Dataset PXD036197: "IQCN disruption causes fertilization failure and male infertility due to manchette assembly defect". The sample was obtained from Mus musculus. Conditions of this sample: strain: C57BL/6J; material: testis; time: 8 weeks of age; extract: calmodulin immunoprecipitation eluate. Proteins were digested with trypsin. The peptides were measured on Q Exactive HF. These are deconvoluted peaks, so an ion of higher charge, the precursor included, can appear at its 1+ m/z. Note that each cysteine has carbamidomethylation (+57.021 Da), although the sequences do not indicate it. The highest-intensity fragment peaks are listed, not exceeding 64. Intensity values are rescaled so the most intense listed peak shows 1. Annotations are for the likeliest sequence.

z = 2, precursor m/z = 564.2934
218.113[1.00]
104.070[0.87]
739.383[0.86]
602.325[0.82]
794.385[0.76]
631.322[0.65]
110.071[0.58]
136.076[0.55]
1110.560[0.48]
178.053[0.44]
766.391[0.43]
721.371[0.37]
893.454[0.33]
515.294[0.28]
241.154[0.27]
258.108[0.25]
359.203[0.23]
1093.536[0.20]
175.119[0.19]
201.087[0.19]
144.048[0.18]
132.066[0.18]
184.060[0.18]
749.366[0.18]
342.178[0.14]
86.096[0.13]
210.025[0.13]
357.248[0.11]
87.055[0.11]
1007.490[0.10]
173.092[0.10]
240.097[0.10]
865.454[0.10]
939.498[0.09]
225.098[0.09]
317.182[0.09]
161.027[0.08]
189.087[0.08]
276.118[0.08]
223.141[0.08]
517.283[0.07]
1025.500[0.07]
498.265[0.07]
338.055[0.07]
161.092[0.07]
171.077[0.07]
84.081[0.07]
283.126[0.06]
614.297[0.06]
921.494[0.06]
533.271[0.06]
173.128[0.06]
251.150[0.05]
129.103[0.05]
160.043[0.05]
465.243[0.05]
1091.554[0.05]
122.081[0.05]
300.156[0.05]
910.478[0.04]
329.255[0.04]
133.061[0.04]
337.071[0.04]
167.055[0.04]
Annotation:
- 175.119: y1
- 359.203: y3
- 515.294: y5
- 602.325: y6
- 739.383: y7
- 939.498: y9
- 189.087: b2
- 276.118: b3
- 342.178: y3-17
- 498.265: y5-17
- 721.371: y7-18
- 921.494: y9-18
- 171.077: b2-18
- 258.108: b3-18
- 161.092: a2
- 86.096: immonium L/I
- 110.071: immonium H
ID: TSSLHSGVPSR 0.99
PTMs: none; Chemical formula: C46H78N16O17; Monoisotopic mass: 1126.5731 Da; Error: -0.7 ppm; Intensity explained: 33%; Bonds covered: 7 of 10; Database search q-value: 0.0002; Measured neutral mass: 1126.572 Da; Stretches of unproven order: T1-S2, G7-V8, P9-S10